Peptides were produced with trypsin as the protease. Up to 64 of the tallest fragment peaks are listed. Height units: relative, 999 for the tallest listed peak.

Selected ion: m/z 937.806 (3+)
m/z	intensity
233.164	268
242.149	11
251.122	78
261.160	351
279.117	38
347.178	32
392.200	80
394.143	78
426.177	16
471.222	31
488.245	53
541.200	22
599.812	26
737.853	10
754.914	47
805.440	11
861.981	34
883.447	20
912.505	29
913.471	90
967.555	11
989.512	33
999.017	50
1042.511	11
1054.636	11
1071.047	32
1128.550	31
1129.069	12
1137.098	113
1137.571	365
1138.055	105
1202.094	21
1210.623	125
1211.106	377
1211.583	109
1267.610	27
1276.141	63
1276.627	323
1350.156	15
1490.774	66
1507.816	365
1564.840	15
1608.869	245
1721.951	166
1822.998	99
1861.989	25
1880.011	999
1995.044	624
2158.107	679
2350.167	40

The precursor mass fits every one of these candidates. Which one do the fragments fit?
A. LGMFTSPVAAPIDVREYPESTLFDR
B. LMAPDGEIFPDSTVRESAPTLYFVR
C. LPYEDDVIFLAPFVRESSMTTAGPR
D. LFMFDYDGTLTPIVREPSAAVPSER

Choose D, LFMFDYDGTLTPIVREPSAAVPSER.

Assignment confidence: 99%
Identified fragments: 233.164 (a2), 242.149 (int AAV), 251.122 (int FM-CO), 261.160 (b2), 279.117 (int FM), 392.200 (b3), 394.143 (int MFD), 471.222 (y4-NH3), 488.245 (y4), 599.812 (y11 2+), 913.471 (y9), 1042.511 (y10), 1071.047 (y20-NH3 2+), 1128.550 (y21-NH3 2+), 1202.094 (b22-H2O 2+), 1211.106 (b22 2+), 1267.610 (y23-NH3 2+), 1507.816 (y14), 1608.869 (y15), 1721.951 (y16), 1822.998 (y17), 1880.011 (y18), 1995.044 (y19), 2158.107 (y20)